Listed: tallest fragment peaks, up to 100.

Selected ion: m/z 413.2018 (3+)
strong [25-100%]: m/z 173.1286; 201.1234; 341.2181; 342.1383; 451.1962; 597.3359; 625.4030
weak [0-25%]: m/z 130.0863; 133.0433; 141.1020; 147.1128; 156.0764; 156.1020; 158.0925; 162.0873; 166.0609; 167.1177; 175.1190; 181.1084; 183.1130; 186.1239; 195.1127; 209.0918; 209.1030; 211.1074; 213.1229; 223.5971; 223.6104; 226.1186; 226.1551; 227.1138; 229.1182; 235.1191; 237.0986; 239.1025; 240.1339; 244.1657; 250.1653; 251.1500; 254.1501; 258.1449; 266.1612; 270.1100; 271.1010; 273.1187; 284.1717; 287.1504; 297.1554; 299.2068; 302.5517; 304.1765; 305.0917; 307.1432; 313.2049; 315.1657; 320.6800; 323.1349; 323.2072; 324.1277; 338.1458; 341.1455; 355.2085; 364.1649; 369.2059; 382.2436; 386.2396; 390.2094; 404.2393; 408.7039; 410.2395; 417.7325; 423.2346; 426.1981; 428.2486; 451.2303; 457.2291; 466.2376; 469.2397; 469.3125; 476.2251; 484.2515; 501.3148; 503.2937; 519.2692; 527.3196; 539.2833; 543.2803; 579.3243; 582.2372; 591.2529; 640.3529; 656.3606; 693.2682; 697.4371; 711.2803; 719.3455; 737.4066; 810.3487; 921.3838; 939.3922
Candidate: LGKEVEMSGC[Carbamidomethyl]K
Probability: 0.99
Other candidates: none close
PTMs: carbamidomethylation on C10
Elemental formula: C50H88N14O18S2
Monoisotopic mass: 1236.5842 Da
Precursor error: -0.5 ppm
Explained intensity: 18%
Bonds covered: 8 of 10
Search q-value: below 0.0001
Observed mass: 1236.584 Da
Stretches of unproven order: L1-K3
Ion assignments: y1-NH3 = 130.0863 | imm(C(cam)) = 133.0433 | b3-H2O 2+ = 141.1020 | y1 = 147.1128 | b3 = 299.2068 | y2 = 307.1432 | y3 = 364.1649 | b4-H2O = 410.2395 | b4 = 428.2486 | y4 = 451.1962 | b9-H2O 2+ = 457.2291 | b5 = 527.3196 | y5 = 582.2372 | b6 = 656.3606 | y6-H2O = 693.2682 | y6 = 711.2803 | y7 = 810.3487 | y8-H2O = 921.3838 | y8 = 939.3922
Probable second peptide in the scan: FRGDDKPPPHLGASR/4 at m/z 413.22, with y1 = 175.1190 | b2 = 304.1765 | y4 = 390.2094 | b4 = 476.2251 | y5 = 503.2937 | b5 = 591.2529 | y6 = 640.3529 | b6 = 719.3455 | y7 = 737.4066

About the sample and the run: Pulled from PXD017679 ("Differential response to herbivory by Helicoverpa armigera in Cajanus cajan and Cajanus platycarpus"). Sample species: Cajanus cajan. Recorded for this sample: material: leaf. Proteins were cut into peptides with trypsin. Instrument: Q Exactive HF.